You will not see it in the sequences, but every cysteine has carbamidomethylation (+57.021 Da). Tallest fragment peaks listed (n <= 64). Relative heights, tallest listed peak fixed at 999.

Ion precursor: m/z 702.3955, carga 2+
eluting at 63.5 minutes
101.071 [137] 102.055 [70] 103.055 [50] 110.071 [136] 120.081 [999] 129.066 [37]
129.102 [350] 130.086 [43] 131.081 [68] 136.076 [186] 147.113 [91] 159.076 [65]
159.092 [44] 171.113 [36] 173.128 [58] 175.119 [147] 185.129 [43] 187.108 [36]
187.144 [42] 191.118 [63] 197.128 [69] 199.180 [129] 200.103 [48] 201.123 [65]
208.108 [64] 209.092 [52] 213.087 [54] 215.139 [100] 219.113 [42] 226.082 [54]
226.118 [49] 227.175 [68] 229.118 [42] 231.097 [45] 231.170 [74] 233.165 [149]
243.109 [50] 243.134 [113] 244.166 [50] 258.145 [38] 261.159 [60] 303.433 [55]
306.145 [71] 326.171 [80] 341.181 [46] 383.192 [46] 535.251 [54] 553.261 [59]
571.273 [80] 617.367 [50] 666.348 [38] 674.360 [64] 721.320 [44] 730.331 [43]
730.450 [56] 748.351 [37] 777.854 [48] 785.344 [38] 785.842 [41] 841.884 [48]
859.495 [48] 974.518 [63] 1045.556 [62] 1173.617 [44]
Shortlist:
1. LLDKFIEDAQVL (prob. 0.85)
Modifications: none | Chemical formula: C65H106N14O20 | Backbone bonds with an ion: 7 of 11 | Order not shown by the fragments: D3-F5, V11-L12
Peak annotations:
101.071 [137](Imm-Q) 102.055 [70](Imm-E) 103.055 [50](?) 110.071 [136](?) 120.081 [999](Imm-F) 129.066 [37](?)
129.102 [350](?) 130.086 [43](?) 131.081 [68](?) 136.076 [186](?) 147.113 [91](?) 159.076 [65](?)
159.092 [44](?) 171.113 [36](?) 173.128 [58](?) 175.119 [147](?) 185.129 [43](?) 187.108 [36](?)
187.144 [42](?) 191.118 [63](?) 197.128 [69](?) 199.180 [129](a2) 200.103 [48](?) 201.123 [65](?)
208.108 [64](?) 209.092 [52](?) 213.087 [54](?) 215.139 [100](?) 219.113 [42](?) 226.082 [54](?)
226.118 [49](?) 227.175 [68](b2) 229.118 [42](?) 231.097 [45](?) 231.170 [74](y2) 233.165 [149](?)
243.109 [50](?) 243.134 [113](?) 244.166 [50](?) 258.145 [38](?) 261.159 [60](?) 303.433 [55](?)
306.145 [71](?) 326.171 [80](?) 341.181 [46](?) 383.192 [46](?) 535.251 [54](?) 553.261 [59](?)
571.273 [80](?) 617.367 [50](b5) 666.348 [38](?) 674.360 [64](?) 721.320 [44](?) 730.331 [43](?)
730.450 [56](b6) 748.351 [37](?) 777.854 [48](?) 785.344 [38](?) 785.842 [41](?) 841.884 [48](?)
859.495 [48](b7) 974.518 [63](b8) 1045.556 [62](b9) 1173.617 [44](b10)

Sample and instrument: Proteins were digested with trypsin. Mass spectrometer used: Q Exactive HF-X.